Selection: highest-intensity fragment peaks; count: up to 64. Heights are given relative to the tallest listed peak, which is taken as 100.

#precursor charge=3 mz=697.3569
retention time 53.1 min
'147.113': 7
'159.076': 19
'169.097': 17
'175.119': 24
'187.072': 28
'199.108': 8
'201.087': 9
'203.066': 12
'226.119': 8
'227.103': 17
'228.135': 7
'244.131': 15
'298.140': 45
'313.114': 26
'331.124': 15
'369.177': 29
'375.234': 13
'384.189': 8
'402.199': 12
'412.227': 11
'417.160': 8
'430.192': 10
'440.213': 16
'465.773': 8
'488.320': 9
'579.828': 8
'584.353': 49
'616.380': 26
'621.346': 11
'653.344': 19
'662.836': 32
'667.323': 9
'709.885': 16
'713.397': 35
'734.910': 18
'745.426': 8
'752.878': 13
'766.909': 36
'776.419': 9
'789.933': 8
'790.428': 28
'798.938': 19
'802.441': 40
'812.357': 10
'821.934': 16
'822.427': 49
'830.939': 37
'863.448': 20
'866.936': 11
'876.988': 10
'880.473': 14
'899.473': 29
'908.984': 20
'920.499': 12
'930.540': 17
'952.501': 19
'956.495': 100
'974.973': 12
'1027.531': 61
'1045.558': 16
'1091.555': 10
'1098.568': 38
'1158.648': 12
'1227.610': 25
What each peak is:
  159.076 a2
  175.119 y1
  187.072 b2
  226.119 int(SGV-H2O)
  244.131 int(SGV)
  313.114 b4-H2O
  331.124 b4
  375.234 y3
  402.199 a5
  430.192 b5
  465.773 y9++
  488.320 y4
  579.828 y11++
  616.380 y6
  621.346 y12-CH4SO++
  653.344 y12++
  709.885 y13++
  734.910 y14-CH4SO++
  745.426 y7
  766.909 y14++
  798.938 y15-CH4SO++
  802.441 y8
  821.934 y15-H2O++
  822.427 y15-NH3++
  830.939 y15++
  876.988 y17-CH4SO++
  880.473 y16++
  908.984 y17++
  920.499 y18-CH4SO++
  930.540 y9
  952.501 y18++
  1045.558 y10
  1158.648 y11
Putative peptide: ADSGVQNLM(ox)LDKGEGAITVR
Posterior probability: 0.99
Other candidates: nothing close
Mods: oxidation on M9; Share of listed intensity explained: 47%; Backbone bonds with an ion: 16 of 19; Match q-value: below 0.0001; Source protein: N/a (Copine, D7FXN0); Protein positions: 255-274; Organism: Ectocarpus siliculosus; Observed mass: 2089.049 Da; Residues the ladder does not order: A1-D2, G15-A16, T18-V19
Likely also present: APEAAGWEPVNVR [z=2] - b2 169.097, b3 298.140, b4 369.177, b5 440.213, y5 584.353, y6 713.397, b8 812.357, y7 899.473, y8 956.495, y9 1027.531, y10 1098.568, y11 1227.610

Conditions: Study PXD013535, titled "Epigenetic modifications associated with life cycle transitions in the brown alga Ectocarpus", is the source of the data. This sample is of Ectocarpus siliculosus origin. Experimental condition: strain: Ec32; material: histones from isolated nuclei; extract: acid-extracted histones, SDS-PAGE gel band, protease digest. Digested with trypsin. Acquisition details: instrument Q Exactive HF-X, fragmentation HCD.